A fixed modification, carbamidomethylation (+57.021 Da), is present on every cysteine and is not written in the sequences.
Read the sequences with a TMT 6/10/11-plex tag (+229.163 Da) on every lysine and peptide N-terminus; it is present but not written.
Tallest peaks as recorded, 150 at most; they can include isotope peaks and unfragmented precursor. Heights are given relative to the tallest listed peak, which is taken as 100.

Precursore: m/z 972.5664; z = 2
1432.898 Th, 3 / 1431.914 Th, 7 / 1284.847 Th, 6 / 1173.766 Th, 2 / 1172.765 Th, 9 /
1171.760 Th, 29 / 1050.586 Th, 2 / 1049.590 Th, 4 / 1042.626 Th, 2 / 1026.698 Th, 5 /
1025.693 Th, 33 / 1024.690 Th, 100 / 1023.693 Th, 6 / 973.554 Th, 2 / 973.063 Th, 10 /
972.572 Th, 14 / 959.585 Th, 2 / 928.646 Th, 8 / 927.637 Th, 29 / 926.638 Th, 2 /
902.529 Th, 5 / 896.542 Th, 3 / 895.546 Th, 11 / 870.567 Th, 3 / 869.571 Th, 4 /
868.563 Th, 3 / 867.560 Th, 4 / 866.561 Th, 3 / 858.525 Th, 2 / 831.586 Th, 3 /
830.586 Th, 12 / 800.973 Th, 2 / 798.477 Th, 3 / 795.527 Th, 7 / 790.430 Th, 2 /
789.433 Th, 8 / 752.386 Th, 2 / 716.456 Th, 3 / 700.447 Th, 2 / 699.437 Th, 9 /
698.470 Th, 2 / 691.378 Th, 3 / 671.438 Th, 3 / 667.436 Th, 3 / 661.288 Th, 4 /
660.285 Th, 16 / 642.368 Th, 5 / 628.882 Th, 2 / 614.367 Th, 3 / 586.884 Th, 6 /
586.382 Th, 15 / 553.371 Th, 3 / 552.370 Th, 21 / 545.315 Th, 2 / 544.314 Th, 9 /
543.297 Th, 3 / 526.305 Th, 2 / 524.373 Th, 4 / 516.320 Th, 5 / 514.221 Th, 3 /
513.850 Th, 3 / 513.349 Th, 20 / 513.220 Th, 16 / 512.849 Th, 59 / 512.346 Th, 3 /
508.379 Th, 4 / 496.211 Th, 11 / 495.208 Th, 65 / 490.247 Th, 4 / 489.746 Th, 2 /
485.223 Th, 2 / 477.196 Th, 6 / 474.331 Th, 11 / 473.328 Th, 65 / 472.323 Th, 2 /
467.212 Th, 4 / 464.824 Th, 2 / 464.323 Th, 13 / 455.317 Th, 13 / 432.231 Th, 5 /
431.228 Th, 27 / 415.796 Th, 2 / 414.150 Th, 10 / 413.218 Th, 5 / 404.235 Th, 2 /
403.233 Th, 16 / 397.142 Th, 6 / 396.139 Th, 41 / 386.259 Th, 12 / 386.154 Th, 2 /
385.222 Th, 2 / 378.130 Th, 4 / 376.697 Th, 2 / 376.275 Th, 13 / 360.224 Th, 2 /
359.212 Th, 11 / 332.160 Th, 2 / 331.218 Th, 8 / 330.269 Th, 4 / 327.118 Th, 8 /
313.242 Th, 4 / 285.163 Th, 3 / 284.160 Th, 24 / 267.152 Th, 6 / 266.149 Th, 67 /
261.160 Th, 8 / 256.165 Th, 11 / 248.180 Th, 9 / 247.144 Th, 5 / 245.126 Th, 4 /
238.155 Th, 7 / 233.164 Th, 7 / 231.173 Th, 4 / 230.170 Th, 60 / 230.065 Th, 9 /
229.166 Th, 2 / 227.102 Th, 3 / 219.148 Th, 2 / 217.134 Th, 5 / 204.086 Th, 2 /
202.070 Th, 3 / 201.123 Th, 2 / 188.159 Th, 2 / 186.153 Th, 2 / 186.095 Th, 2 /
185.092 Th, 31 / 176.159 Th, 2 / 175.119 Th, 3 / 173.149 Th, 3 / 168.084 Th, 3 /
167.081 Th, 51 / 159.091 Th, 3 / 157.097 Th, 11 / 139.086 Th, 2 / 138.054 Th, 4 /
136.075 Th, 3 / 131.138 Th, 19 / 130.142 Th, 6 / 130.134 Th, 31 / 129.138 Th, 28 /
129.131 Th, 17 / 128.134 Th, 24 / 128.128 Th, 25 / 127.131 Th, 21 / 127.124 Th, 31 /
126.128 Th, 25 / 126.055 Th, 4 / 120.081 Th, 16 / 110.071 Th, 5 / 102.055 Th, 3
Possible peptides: unknown
Observed mass: 1943.118 Da

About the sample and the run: Organism(s): Bos taurus. Sample conditions: strain: Holstein; material: blood plasma. The proteins were cleaved with trypsin. The spectra were recorded on Q Exactive Plus.